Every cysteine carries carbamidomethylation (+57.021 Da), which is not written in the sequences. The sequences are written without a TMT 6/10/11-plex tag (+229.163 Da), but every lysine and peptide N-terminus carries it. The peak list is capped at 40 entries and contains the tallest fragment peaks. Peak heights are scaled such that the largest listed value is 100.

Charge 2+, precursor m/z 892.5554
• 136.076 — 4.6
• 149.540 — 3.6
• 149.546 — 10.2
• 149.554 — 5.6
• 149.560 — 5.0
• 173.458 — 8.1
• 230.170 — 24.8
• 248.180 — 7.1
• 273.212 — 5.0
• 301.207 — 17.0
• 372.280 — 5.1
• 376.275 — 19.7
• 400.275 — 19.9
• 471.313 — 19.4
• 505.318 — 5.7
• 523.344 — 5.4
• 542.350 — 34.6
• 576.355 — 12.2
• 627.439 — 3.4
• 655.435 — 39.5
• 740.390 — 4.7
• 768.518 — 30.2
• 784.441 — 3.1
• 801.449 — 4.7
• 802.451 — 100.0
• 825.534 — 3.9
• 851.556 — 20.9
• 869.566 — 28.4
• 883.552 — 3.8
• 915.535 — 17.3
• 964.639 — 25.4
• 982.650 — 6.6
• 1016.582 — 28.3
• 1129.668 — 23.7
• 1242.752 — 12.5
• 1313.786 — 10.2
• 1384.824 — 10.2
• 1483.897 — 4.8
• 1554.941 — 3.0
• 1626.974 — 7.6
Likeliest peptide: AVAALLTIPEAEK (confident)
PTMs: only the fixed ones
Calculated monoisotopic mass: 1783.0861 Da
Error: +5.7 ppm
Protein match: Cullin-associated NEDD8-dissociated protein 1 (CAND1, Q86VP6)
Protein positions: 1179-1191
Precursor neutral mass: 1783.096 Da
Order not shown by the fragments: P9-E10
Peaks accounted for: y1 = 376.275; y2 = 505.318; y3 = 576.355; y5 = 802.451; y6 = 915.535; y7 = 1016.582; y8 = 1129.668; y9 = 1242.752; y10 = 1313.786; y11 = 1384.824; y12 = 1483.897; b1 = 301.207; b2 = 400.275; b3 = 471.313; b4 = 542.350; b5 = 655.435; b6 = 768.518; b7 = 869.566; b8 = 982.650; y5-H2O = 784.441; b7-H2O = 851.556; b8-H2O = 964.639; a1 = 273.212; a2 = 372.280; a5 = 627.439; prec-H2O++ = 883.552; intact tag = 230.170

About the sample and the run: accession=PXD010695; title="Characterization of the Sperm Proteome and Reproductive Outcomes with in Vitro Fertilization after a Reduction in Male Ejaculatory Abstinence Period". The sample originates from Homo sapiens. The protease used was trypsin. Mass spectrometer: Orbitrap Fusion. Fragmentation method: HCD.